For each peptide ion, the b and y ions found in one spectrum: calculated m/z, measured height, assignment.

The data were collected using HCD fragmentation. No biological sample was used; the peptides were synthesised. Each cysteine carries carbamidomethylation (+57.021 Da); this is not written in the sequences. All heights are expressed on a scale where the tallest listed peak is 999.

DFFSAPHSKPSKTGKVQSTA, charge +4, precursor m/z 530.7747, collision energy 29
191.103 | 70 <y2>
263.103 | 200 <b2>
406.193 | 10 <y4>
410.171 | 20 <b3>
485.935 | 40 <y14³⁺>
505.262 | 10 <y5>
518.286 | 350 <y15³⁺>
541.965 | 120 <y16³⁺>
552.306 | 30 <y11²⁺>
570.976 | 430 <y17³⁺>
614.988 | 20 <b17³⁺>
619.999 | 999 <y18³⁺>
633.357 | 10 <y6>
659.870 | 30 <y13²⁺>
669.022 | 10 <y19³⁺>
690.378 | 30 <y7>
728.399 | 40 <y14²⁺>
776.926 | 120 <y15²⁺>
791.426 | 50 <y8>
812.444 | 30 <y16²⁺>
855.960 | 30 <y17²⁺>

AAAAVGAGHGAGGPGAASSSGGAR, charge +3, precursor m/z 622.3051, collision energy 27
143.081 | 120 <b2>
214.119 | 190 <b3>
285.156 | 270 <b4>
360.199 | 50 <y4>
384.224 | 140 <b5>
441.246 | 20 <b6>
447.231 | 70 <y5>
459.225 | 200 <y11²⁺>
474.736 | 10 <b13²⁺>
487.736 | 20 <y12²⁺>
512.283 | 20 <b7>
516.247 | 90 <y13²⁺>
534.263 | 140 <y6>
551.773 | 160 <b15²⁺>
587.292 | 120 <b16²⁺>
621.295 | 330 <y7>
622.810 | 50 <b17²⁺>
648.806 | 30 <y16²⁺>
666.326 | 10 <b18²⁺>
677.316 | 90 <y17²⁺>
692.332 | 270 <y8>
712.835 | 90 <y18²⁺>
741.346 | 999 <y19²⁺>
763.385 | 60 <b10>
781.869 | 40 <b21²⁺>
790.880 | 460 <y20²⁺>
820.391 | 60 <y10>
826.398 | 230 <y21²⁺>
834.422 | 40 <b11>
861.917 | 220 <y22²⁺>
891.443 | 30 <b12>
897.435 | 10 <y23²⁺>
917.444 | 40 <y11>
948.465 | 130 <b13>
974.465 | 10 <y12>
1031.486 | 50 <y13>
1102.524 | 30 <y14>
1159.545 | 30 <y15>
1173.576 | 20 <b16>

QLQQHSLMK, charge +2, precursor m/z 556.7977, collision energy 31
147.113 | 999 <y1>
242.150 | 140 <b2>
278.153 | 450 <y2>
370.208 | 130 <b3>
478.269 | 370 <y4>
492.768 | 120 <y8²⁺>
615.328 | 350 <y5>
743.387 | 370 <y6>
871.445 | 619 <y7>

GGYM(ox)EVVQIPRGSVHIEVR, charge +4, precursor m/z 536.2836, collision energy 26
274.187 | 97 <y2>
278.114 | 419 <b3>
327.190 | 64 <y5²⁺>
383.888 | 64 <y10³⁺>
403.230 | 97 <y3>
421.582 | 64 <y11³⁺>
425.149 | 354 <b4>
464.269 | 226 <y12³⁺>
497.291 | 967 <y13³⁺>
516.314 | 193 <y4>
530.314 | 902 <y14³⁺>
542.940 | 32 <b15³⁺>
554.192 | 129 <b5>
573.328 | 935 <y15³⁺>
575.328 | 258 <y10²⁺>
622.340 | 999 <y16³⁺>
631.870 | 226 <y11²⁺>
653.260 | 97 <b6>
676.695 | 64 <y17³⁺>
695.899 | 451 <y12²⁺>
745.434 | 548 <y13²⁺>
794.968 | 161 <y14²⁺>
859.489 | 64 <y15²⁺>

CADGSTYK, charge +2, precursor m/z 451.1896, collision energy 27
147.113 | 170 <y1>
232.075 | 220 <b2>
310.176 | 160 <y2>
347.102 | 110 <b3>
411.224 | 60 <y3>
498.256 | 80 <y4>
555.277 | 300 <y5>
670.304 | 999 <y6>
741.341 | 380 <y7>